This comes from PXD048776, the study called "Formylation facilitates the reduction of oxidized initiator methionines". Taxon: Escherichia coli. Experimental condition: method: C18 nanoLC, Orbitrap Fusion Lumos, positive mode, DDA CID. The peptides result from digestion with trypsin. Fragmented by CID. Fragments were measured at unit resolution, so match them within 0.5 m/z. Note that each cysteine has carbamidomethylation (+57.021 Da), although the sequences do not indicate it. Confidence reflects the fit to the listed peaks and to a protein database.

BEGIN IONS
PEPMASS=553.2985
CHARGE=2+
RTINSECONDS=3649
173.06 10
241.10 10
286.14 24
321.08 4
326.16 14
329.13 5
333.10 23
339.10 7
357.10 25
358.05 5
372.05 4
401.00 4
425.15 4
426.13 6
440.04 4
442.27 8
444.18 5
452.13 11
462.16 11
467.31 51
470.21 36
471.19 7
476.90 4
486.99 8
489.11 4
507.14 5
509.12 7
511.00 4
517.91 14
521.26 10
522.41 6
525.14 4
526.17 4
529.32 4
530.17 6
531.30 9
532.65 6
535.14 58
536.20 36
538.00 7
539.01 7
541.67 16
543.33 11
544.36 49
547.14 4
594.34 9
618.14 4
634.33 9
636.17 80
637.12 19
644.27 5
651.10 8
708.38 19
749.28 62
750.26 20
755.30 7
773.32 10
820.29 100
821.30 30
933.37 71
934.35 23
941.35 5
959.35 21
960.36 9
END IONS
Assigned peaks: {"y2 +WK": 333.10, "y3 +E": 462.16, "y5 +SS": 636.17, "y6 +L": 749.28, "y7 +A": 820.29, "y8 +I": 933.37, "y8(2+)": 467.31, "b2 +TA": 173.06, "b3 +I": 286.14, "b4 +A": 357.10, "b5 +L": 470.21, "b7 +SS": 644.27, "b8 +E": 773.32, "b9 +W": 959.35, "y3-H2O": 444.18, "y5-H2O": 618.14, "b4-H2O": 339.10, "b5-H2O": 452.13, "b8-H2O": 755.30, "b9-H2O": 941.35, "a4": 329.13, "a6": 529.32, "precursor-H2O(2+)": 544.36, "b4 13C": 358.05, "b5 13C": 471.19, "y5 13C": 637.12, "y6 13C": 750.26, "y7 13C": 821.30, "y8 13C": 934.35, "b9 13C": 960.36}
Rank 1: TAIALSSEWK - secure
Intensity explained: 69%
Backbone bonds with an ion: 7 of 9
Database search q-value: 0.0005
Protein match: Probable deoxycholate-binding periplasmic protein YgiS (ygiS, Q46863)
Residues: 392-401
Organism: Escherichia coli
Order not shown by the fragments: T1-A2